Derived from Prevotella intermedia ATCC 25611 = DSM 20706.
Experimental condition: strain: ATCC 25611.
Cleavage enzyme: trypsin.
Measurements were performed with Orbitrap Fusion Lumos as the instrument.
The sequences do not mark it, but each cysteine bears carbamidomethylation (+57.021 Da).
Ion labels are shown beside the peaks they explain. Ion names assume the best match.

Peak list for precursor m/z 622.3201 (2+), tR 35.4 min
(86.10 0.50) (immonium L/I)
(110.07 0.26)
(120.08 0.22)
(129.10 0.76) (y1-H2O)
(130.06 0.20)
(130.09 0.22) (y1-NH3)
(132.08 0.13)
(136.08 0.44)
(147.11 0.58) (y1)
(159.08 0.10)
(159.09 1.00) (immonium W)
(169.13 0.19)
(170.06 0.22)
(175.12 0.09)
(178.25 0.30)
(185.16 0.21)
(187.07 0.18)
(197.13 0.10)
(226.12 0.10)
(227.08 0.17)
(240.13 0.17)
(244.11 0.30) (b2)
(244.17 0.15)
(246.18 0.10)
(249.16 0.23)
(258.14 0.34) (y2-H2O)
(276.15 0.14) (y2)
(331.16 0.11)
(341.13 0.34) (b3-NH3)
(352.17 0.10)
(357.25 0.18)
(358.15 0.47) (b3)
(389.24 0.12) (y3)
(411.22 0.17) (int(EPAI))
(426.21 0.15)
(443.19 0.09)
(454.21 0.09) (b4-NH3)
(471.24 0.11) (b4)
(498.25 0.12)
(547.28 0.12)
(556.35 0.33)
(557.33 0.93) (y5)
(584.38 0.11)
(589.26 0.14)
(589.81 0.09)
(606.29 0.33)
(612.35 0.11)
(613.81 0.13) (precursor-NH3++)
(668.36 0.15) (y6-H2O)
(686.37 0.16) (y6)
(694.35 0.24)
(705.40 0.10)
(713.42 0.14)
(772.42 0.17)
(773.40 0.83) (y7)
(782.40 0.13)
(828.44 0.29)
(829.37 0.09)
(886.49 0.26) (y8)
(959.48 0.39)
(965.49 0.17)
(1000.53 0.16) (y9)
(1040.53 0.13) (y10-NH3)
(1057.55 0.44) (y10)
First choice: WGNLSEPAIQ[+0.9840]K
Assignment confidence: 99%
Mods: deamidation on Q10; Formula: C56H86N14O18; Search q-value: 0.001; Measured neutral mass: 1242.626 Da; Stretches of unproven order: P7-A8